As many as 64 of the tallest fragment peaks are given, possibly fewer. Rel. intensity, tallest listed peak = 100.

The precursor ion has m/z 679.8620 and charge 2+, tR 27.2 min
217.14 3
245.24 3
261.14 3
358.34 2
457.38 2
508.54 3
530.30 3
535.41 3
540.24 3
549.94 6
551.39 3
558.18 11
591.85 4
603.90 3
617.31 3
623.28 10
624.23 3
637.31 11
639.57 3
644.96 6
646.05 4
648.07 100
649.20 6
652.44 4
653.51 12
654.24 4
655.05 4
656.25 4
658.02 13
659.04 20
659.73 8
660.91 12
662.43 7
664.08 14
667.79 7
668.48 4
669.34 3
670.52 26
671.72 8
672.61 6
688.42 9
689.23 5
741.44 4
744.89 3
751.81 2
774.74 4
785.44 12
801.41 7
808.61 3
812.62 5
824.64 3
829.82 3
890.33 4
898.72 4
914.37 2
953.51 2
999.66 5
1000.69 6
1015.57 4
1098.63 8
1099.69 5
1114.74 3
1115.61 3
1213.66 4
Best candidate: IM[+15.9949]VTLLHEMQK
Confidence in the match: moderate
Other possibilities: IMVTLLHEM[+15.9949]QK, very low
Same sequence; the site is what is uncertain.
Protein: Acetyl-CoA acetyltransferase (B2M23_01195, A0AAC9QRC8)
Protein's organism: Eubacterium limosum
Precursor neutral mass: 1357.709 Da
Matched peaks (best match): 785.44 y6 | 623.28 y10^2 | 1098.63 y9 | 1099.69 y9 isotope | 999.66 y8 | 654.24 y5-18 | 261.14 b2 | 824.64 b7 | 535.41 y4 | 953.51 b8

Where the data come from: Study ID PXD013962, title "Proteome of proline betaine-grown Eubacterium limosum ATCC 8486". Species of origin: Eubacterium limosum. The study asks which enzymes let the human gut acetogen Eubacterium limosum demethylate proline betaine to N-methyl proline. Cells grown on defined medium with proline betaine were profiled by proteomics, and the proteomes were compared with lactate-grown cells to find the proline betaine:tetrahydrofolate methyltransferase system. Sample conditions: strain: ATCC 8486; material: cells; medium: defined medium with 50 mM proline betaine; treatment: growth substrate proline betaine. Digestion was done with trypsin. Which instrument? Orbitrap Fusion. Fragment m/z values are accurate only to about 0.5.